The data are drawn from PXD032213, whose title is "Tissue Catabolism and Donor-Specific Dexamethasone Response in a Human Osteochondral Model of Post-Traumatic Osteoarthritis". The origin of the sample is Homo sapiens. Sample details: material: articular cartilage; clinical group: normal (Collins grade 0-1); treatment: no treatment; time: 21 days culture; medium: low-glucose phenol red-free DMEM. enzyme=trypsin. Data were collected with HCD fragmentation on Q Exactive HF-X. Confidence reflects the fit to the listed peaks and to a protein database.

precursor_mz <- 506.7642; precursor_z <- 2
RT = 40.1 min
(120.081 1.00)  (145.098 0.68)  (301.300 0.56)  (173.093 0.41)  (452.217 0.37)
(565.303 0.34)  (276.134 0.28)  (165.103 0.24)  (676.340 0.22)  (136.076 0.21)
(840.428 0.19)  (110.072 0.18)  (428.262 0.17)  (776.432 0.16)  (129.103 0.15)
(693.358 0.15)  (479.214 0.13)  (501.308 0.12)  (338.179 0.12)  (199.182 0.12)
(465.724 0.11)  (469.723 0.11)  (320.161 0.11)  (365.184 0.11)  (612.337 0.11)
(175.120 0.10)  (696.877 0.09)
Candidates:
1. TAFQISM(+15.99)AK [near certain, 99%]
Modified residues: oxidation on M7; Theoretical neutral mass: 1011.5059 Da; Explained intensity: 65%; Backbone bonds with an ion: 5 of 8; Protein: Cartilage intermediate layer protein 1 (CILP, O75339); Protein positions: 872-880; Measured neutral mass: 1011.514 Da; Residues the ladder does not order: T1-A2, M7-K9
Fragment assignments:
(120.081 1.00) [imm F]  (145.098 0.68) [a2]  (301.300 0.56) [?]  (173.093 0.41) [b2]  (452.217 0.37) [y4]
(565.303 0.34) [y5]  (276.134 0.28) [int(FQ)]  (165.103 0.24) [?]  (676.340 0.22) [y6-NH3]  (136.076 0.21) [?]
(840.428 0.19) [y7]  (110.072 0.18) [?]  (428.262 0.17) [?]  (776.432 0.16) [y7-CH4SO]  (129.103 0.15) [y1-H2O]
(693.358 0.15) [y6]  (479.214 0.13) [?]  (501.308 0.12) [?]  (338.179 0.12) [y6-H2O^2]  (199.182 0.12) [?]
(465.724 0.11) [?]  (469.723 0.11) [?]  (320.161 0.11) [b3]  (365.184 0.11) [y3]  (612.337 0.11) [?]
(175.120 0.10) [?]  (696.877 0.09) [?]